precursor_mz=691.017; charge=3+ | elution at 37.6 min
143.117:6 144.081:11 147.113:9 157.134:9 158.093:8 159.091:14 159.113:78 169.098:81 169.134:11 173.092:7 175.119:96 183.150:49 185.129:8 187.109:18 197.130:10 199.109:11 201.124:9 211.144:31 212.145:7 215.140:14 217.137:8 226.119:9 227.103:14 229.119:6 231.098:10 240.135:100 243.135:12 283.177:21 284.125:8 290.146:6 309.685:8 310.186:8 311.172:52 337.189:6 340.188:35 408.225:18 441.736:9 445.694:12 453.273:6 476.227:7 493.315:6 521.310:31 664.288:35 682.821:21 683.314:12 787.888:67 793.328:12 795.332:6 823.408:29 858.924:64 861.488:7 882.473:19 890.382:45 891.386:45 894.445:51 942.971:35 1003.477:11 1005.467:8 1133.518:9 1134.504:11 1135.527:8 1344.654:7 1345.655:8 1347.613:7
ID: SVPAAAPIPIELPEGMWDR with a sodium ion in place of a proton (+21.982 Da); the site is not settled (confidence 0.90)
Protein match: DUF2934 domain-containing protein (NITMOv2_3827, A0A0K2GGZ9) | Precursor neutral mass: 2070.029 Da
Marked peaks: y1 175.119; y2 290.146; y3 476.227; y5 664.288; y6 793.328; y7 890.382; y7^2 445.694; y8 1003.477; y11^2 682.821; y13^2 787.888; y14^2 823.408; y15^2 858.924; y16^2 894.445; y17^2 942.971; b2 187.109; y1-17 158.093; y11-17 1347.613; b2-18 169.098; b4-18 337.189; b5-18 408.225; a2 159.113; VP-28 internal 169.134; PI-28 internal 183.150; VP internal 197.130; PE-28 internal 199.109; PI internal 211.144; PE internal 227.103; PAA internal 240.135; PEG internal 284.125; PAAA internal 311.172; LPE internal 340.188; PAAAPI internal 521.310; Imm-W 159.091; PI internal 13C 212.145; y7 13C 891.386

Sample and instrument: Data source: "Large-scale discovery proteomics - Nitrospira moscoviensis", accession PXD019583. The sample is from Nitrospira moscoviensis. Sample details: strain: M-1; genome: NZ_CP011801.1; material: cells; medium: NOB mineral salts medium with nitrite; setting: membrane bioreactor, steady state; extract: membrane protein fraction (DDM solubilised). The digest was prepared with trypsin. The peptides were measured on Q Exactive.